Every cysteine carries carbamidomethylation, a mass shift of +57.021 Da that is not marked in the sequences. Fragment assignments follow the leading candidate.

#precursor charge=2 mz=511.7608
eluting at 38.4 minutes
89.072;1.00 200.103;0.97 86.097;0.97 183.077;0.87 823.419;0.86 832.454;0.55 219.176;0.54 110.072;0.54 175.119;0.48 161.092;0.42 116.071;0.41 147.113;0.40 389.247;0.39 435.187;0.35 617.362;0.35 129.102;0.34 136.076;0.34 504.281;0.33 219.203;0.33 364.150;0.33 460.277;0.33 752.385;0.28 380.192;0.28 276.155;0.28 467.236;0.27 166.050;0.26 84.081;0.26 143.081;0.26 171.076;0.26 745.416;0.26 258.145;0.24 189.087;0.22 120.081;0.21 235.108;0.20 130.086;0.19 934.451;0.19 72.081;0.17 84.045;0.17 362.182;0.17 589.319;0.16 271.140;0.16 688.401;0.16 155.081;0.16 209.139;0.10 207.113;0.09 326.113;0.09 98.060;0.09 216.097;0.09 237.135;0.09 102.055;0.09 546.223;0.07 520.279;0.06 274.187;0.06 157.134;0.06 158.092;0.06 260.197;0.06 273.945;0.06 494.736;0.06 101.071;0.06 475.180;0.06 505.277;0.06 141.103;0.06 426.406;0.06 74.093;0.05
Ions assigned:
  84.045 imm E-H2O
  84.081 imm K-NH3
  86.097 imm L/I
  101.071 imm Q
  102.055 imm E
  129.102 y1-H2O
  130.086 y1-NH3
  136.076 imm Y
  147.113 y1
  183.077 b2-NH3
  200.103 b2
  207.113 int(AY-CO)
  235.108 int(AY)
  258.145 y2-H2O
  271.140 b3
  276.155 y2
  364.150 int(AYE)
  435.187 int(AYEA)
  460.277 y4
  467.236 y8-H2O 2+
  546.223 b5-NH3
  589.319 y5
  752.385 y6
  823.419 y7
  934.451 y8-NH3
Sequence: AQAYEALEK, probability 99%
Calculated mass: 1021.5080 Da
Error: -1.0 ppm
Matched intensity: 49%
Bonds covered: 6 of 8
Protein match: SD10334p (unc-45, Q960B1)
Likely co-fragmented peptide: STSGAIDTLR (2+), giving y1 175.119, b2 189.087, y4 504.281, y5 617.362, y6 688.401, y7 745.416, y8 832.454

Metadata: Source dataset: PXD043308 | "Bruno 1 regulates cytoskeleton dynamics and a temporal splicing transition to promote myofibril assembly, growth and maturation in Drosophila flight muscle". Sample source (organism): Drosophila melanogaster. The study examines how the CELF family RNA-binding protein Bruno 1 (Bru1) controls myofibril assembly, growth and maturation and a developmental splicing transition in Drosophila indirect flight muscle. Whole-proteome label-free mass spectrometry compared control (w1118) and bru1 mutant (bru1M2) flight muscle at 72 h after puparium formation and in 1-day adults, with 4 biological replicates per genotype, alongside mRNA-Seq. Sample details: material: flight muscle. The protein sample was treated with trypsin for digestion. How were the spectra acquired? On Q Exactive HF, using HCD.